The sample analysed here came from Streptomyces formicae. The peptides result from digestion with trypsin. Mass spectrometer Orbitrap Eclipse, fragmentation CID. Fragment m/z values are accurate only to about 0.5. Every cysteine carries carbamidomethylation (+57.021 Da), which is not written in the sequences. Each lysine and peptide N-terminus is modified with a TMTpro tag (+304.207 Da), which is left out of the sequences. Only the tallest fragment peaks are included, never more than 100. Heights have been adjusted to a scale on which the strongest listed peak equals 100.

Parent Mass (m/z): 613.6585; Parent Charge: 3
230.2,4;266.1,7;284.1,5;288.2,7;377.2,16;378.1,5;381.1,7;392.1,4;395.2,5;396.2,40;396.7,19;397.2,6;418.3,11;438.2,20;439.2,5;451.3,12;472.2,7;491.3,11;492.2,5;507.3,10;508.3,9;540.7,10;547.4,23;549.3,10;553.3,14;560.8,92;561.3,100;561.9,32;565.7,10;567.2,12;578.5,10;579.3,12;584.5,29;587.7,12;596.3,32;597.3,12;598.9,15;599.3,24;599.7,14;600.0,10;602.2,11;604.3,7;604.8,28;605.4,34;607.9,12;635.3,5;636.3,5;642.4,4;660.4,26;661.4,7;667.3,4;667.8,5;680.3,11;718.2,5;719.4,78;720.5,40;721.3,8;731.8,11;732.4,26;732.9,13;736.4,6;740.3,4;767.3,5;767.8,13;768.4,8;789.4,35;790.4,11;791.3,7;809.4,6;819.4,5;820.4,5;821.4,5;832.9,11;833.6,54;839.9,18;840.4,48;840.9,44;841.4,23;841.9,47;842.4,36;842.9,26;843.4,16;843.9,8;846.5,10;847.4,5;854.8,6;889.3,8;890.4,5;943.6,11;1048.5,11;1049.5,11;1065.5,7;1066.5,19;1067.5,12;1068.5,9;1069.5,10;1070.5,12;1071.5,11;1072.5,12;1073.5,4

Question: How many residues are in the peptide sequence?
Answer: It contains 13 residues.

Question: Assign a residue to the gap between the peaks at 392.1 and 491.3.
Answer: The residue matching the gap of 99.2 is valine (V), residue mass 99.1.

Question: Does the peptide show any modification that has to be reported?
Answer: Modifications to report: none.

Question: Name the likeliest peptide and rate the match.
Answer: SVLDTLDREEAMR - confident

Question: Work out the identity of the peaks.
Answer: 288.2 y(2)-H2O, 377.2 y(3), 378.1 y(3)+i, 392.1 b(1), 396.2 y(6)(2+), 491.3 b(2), 492.2 b(2)+i, 560.8 y(9)(2+), 604.3 b(3), 607.9 prec-H2O(3+), 635.3 y(5), 667.3 b(9)(2+), 719.4 b(4), 720.5 b(4)+i, 731.8 b(10)(2+), 832.9 b(12)(2+), 1048.5 b(7)

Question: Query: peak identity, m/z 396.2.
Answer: The ion y(6)(2+) gives the peak at m/z 396.2; it corresponds to the last 6 residues (REEAMR), charge 2+.

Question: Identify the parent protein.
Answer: histidine kinase (KY5_1430c, A0A291Q4I7), residues 143 to 155.